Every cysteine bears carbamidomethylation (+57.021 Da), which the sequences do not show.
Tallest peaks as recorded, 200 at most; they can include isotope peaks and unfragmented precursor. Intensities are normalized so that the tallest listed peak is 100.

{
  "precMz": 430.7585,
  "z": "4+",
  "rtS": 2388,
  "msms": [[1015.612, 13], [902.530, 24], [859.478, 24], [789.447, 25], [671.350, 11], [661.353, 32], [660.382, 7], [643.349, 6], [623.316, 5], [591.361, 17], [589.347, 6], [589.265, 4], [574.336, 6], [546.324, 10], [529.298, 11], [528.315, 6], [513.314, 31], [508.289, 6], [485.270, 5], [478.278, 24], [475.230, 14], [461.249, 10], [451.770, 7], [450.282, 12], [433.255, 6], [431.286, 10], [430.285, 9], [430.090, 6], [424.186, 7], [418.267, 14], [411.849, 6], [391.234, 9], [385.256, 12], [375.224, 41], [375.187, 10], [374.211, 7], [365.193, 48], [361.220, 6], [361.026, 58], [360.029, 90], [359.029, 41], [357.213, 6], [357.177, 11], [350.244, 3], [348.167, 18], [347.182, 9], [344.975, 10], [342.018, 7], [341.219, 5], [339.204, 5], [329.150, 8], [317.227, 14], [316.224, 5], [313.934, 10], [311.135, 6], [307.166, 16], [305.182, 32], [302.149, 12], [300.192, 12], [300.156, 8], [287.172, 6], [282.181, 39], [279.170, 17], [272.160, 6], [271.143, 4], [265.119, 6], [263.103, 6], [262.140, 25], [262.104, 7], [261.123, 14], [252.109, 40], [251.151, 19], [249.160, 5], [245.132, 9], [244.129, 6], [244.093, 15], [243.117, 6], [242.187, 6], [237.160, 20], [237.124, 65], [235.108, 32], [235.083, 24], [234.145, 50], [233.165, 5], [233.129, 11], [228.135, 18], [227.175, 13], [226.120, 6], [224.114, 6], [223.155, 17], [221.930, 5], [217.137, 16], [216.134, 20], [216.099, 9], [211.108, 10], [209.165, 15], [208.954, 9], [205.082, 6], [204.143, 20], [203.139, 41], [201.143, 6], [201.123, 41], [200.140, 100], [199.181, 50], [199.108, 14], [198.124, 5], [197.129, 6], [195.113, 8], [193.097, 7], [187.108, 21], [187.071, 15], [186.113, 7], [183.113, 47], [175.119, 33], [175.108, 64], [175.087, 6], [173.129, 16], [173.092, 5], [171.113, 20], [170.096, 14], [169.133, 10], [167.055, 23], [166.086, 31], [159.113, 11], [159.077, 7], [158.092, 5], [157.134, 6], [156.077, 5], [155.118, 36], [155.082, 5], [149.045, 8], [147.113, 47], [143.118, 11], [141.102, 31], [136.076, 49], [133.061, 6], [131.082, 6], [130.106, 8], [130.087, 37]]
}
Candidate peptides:
- NLLLNHIIKDQLASK (prob. 99%)
Elemental formula: C77H134N22O22 | Theoretical neutral mass: 1719.0043 Da | Mass error: +0.3 ppm | Bonds covered: 11 of 14 | Protein: Transforming growth factor-beta-induced protein ig-h3 (TGFBI, F6UMQ4) | Measured neutral mass: 1719.005 Da | Order not fixed by the main ion series: N1-L2, L4-H6
Peak identities: y1-NH3 = 130.087, y1 = 147.113, a2 = 200.140, y4-NH3++ = 201.123, a2 iso1 = 201.143, b2-NH3 = 211.108, y2-H2O = 216.134, b2 = 228.135, y2 = 234.145, int(LAS) = 272.160, y3-H2O = 287.172, y3 = 305.182, b3 = 341.219, int(DQL) = 357.177, int(IKD) = 357.213, int(LNH) = 365.193, y4 = 418.267, y8++ = 451.770, int(LLNH) = 478.278, int(IKDQ) = 485.270, y5-H2O = 528.315, y5-NH3 = 529.298, y5 = 546.324, y6 = 661.353, y7 = 789.447, y8 = 902.530, y9 = 1015.612

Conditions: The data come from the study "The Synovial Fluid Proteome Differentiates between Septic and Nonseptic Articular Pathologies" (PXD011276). Organism: Equus caballus. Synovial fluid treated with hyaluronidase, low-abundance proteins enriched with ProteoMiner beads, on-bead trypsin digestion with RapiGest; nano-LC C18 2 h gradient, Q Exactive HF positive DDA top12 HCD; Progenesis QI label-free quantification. Sample details: material: synovial fluid; health: healthy; collection: post mortem, abattoir; extract: ProteoMiner low-abundance protein enrichment, on-bead tryptic digest. Cleaved with trypsin.